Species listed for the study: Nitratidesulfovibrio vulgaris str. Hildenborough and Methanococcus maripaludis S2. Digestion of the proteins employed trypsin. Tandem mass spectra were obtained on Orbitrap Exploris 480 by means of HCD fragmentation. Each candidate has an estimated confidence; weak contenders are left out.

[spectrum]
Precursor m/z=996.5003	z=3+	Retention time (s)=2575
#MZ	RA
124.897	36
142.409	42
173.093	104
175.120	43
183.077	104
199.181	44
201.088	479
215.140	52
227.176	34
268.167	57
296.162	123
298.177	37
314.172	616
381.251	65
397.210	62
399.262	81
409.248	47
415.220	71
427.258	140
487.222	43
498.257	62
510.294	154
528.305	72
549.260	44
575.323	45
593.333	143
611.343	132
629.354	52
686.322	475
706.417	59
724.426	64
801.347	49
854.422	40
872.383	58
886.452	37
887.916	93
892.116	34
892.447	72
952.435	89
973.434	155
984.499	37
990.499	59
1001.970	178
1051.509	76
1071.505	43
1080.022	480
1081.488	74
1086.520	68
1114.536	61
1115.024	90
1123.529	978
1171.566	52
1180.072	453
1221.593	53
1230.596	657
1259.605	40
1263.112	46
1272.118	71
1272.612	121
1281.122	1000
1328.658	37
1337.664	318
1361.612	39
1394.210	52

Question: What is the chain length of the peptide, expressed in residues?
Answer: Number of residues: 27.

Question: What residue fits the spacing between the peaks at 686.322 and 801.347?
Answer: A difference of 115.025 is observed; it matches aspartate (D), residue mass 115.027.

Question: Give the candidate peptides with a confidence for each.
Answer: EALLTTLSGVVEREQGSMITADHWGMR
Match confidence: very high

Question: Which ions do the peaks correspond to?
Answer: 173.09 is a2, 175.12 is y1, 183.08 is b2-H2O, 199.18 is internal LL-CO, 201.09 is b2, 215.14 is internal LT, 227.18 is internal LL, 296.16 is b3-H2O, 314.17 is b3, 399.26 is a4, 409.25 is b4-H2O, 427.26 is b4, 487.22 is y8++, 510.29 is b5-H2O, 528.31 is b5, 549.26 is y4, 611.34 is b6-H2O, 629.35 is b6, 686.32 is y5, 724.43 is b7-H2O, 801.35 is y6, 872.38 is y7, 887.92 is y15++, 892.12 is y24+++, 892.45 is y24+++ 13C, 952.44 is y16++, 973.43 is y8, 990.50 is parent-H2O+++, 1001.97 is y17++, 1051.51 is y18++, 1071.51 is y19-NH3++, 1080.02 is y19++, 1086.52 is y9, 1114.54 is y20-H2O++, 1115.02 is y20-NH3++, 1123.53 is y20++, 1171.57 is y21-NH3++, 1180.07 is y21++, 1221.59 is y22-H2O++, 1230.60 is y22++, 1272.12 is y23-H2O++, 1272.61 is y23-NH3++, 1281.12 is y23++, 1328.66 is y24-H2O++, 1337.66 is y24++, 1361.61 is y12, 1394.21 is y25++